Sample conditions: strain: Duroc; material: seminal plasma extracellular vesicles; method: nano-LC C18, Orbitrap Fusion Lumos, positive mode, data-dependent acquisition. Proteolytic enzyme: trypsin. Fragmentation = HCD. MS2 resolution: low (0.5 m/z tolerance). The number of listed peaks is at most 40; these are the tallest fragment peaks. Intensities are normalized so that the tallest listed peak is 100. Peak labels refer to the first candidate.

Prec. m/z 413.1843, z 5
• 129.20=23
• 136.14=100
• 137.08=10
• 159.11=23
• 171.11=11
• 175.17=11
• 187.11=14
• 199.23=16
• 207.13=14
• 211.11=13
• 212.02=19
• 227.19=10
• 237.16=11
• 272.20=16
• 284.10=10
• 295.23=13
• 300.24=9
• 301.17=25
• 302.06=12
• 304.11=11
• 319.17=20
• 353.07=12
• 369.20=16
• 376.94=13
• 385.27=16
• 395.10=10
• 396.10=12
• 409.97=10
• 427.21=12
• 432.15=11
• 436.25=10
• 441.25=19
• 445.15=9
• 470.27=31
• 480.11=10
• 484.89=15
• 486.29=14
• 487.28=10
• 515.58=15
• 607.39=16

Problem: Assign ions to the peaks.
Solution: y1 +R (175.17) | y3 +HG (369.20) | y4 +T (470.27) | y5 +H (607.39) | y8²⁺ +PTY (484.89) | b2 +DA (187.11) | a2 (159.11) | Imm-Y (136.14)

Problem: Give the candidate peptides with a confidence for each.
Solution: DAYHPMSEYPTYHTHGR
Reliability: 99%

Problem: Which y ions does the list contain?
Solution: y1, y3, y4, y5 and y8.

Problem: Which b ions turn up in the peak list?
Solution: b2.

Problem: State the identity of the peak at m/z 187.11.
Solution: Peak m/z 187.11 -> b2: the first 2 residues (DA), charge 1+.

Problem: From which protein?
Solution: Mucin 1 (Muc1, A0A8B6PI35), residues 103 to 119.